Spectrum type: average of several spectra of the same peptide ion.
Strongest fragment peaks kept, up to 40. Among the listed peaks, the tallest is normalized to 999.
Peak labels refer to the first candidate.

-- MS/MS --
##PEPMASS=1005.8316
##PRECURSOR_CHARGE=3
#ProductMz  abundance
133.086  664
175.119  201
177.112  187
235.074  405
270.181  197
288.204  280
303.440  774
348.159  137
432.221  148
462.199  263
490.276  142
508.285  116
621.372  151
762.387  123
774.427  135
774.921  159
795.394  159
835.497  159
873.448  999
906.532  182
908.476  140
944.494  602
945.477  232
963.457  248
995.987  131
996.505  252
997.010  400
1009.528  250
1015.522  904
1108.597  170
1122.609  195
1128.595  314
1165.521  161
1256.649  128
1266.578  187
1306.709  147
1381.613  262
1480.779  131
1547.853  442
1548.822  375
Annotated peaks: 175.119 = y1 | 288.204 = y2 | 490.276 = b5-H2O | 508.285 = b5 | 621.372 = b6 | 835.497 = b8 | 873.448 = y7 | 906.532 = b9 | 944.494 = y8 | 1015.522 = y9 | 1108.597 = b11 | 1128.595 = y10 | 1256.649 = y11
Best hit: GHISLITLASDPEM(+15.99)YN(+0.98)QLAAPMLEDLR
Est. probability: 0.90
Molecular formula: C131H211N33O44S2
Calculated mass: 3014.4729 Da
Bonds covered: 12 of 26
Source protein: Universal stress protein C (uspC, P46888)
Position in protein: 32-58
Taxon: Escherichia coli

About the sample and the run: This sample is of Escherichia coli origin. Note that fragmentation was by HCD.